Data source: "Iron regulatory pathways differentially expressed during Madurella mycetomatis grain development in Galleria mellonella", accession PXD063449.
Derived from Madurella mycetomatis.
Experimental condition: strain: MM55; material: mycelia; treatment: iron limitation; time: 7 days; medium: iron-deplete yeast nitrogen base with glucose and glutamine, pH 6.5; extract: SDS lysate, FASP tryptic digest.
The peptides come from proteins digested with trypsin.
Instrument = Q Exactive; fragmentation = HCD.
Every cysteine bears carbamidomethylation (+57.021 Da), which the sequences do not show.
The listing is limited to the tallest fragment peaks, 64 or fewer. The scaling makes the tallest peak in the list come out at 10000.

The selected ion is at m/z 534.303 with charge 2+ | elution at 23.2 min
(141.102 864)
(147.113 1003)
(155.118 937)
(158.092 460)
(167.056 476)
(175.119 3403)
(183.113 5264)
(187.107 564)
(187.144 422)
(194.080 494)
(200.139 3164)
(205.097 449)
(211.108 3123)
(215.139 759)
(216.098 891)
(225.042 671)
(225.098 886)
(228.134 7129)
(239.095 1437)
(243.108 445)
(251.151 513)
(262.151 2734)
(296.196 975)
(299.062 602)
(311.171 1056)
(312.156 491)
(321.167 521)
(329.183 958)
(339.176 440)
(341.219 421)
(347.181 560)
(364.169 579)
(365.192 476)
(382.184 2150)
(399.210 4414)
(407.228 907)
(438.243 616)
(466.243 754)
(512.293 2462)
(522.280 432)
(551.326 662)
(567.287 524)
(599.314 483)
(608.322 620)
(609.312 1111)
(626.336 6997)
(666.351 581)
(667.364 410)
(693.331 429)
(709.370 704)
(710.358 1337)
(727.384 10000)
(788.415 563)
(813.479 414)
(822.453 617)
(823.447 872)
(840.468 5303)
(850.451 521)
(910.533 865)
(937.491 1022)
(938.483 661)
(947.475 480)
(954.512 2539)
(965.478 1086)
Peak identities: 175.119 -> y1, 262.151 -> y2, 399.210 -> y3, 512.293 -> y4, 626.336 -> y5, 727.384 -> y6, 840.468 -> y7, 954.512 -> y8, 228.134 -> b2, 341.219 -> b3, 158.092 -> y1-NH3, 382.184 -> y3-NH3, 608.322 -> y5-H2O, 609.312 -> y5-NH3, 709.370 -> y6-H2O, 710.358 -> y6-NH3, 822.453 -> y7-H2O, 823.447 -> y7-NH3, 937.491 -> y8-NH3, 211.108 -> b2-NH3, 438.243 -> b8-H2O++, 200.139 -> a2, 187.144 -> internal-LT-CO, 215.139 -> internal-LT, 216.098 -> internal-TN, 225.098 -> internal-HS, 251.151 -> internal-LH, 311.171 -> internal-NLT-H2O, 329.183 -> internal-NLT, 365.192 -> internal-NLH, 466.243 -> internal-TNLH
What it could be:
* LNLTNLHSR: 99%
PTMs: none
Formula: C45H78N16O14
Theoretical neutral mass: 1066.5883 Da
Backbone bonds with an ion: 8 of 8
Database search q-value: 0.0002
Source protein: Ribosomal eL28/Mak16 domain-containing protein (MMYC01_208763, A0A175VNZ2)
Residues: 34-42
Protein's organism: Madurella mycetomatis
Neutral mass: 1066.591 Da
Peptide ends: one end was not made by the enzyme